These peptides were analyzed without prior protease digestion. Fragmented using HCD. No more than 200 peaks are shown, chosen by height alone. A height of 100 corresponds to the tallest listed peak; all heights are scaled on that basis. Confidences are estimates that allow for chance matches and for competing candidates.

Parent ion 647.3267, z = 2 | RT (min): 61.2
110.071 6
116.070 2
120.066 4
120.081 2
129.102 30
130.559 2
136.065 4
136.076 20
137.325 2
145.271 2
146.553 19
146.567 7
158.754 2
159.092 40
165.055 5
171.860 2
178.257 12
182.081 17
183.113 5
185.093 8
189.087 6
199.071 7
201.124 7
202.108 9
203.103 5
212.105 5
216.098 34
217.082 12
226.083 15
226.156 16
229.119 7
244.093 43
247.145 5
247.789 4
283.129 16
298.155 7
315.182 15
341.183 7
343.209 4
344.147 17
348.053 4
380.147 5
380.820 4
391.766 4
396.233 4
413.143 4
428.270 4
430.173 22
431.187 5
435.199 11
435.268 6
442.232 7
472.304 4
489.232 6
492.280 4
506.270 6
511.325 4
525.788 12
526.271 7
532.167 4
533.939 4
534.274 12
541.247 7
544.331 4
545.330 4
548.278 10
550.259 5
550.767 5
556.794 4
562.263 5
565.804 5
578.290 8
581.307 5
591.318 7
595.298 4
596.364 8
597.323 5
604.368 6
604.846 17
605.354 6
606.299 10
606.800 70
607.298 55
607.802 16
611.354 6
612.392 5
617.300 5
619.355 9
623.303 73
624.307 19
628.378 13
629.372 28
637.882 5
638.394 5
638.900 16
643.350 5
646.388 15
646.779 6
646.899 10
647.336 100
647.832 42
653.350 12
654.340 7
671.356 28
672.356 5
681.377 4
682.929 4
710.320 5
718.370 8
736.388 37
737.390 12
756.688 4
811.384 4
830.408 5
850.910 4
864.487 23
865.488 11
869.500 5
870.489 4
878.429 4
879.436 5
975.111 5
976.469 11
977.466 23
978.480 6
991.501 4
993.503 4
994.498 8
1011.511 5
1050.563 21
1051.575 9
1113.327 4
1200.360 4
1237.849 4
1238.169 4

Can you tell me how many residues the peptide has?
Peptide length = 10 residues.

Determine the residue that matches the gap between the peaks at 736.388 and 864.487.
The spacing of 128.099 matches lysine (K), whose residue mass is 128.095.

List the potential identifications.
NEWKLPKDTY
How sure: very high, 99%
Also possible: nothing close

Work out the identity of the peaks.
Y immonium 136.076
W immonium 159.092
y1 182.081
int(DT-CO) 189.087
int(DT-H2O) 199.071
a2 216.098
int(DT) 217.082
b2-H2O 226.083
int(PK) 226.156
b2 244.093
y2 283.129
int(WK) 315.182
int(PKD) 341.183
y3-H2O 380.147
b3-NH3 413.143
b3 430.173
int(PKDT) 442.232
b8²⁺ 506.270
y8²⁺ 525.788
b4-NH3 541.247
b9-NH3²⁺ 548.278
b9²⁺ 556.794
y9-H2O²⁺ 581.307
y5 623.303
y5 iso1 624.307
b5-H2O 653.350
b5 671.356
b5 iso1 672.356
y6-H2O 718.370
y6 736.388
y6 iso1 737.390
y7 864.487
y7 iso1 865.488
b8-H2O 993.503
b8-NH3 994.498
b8 1011.511
y8 1050.563
y8 iso1 1051.575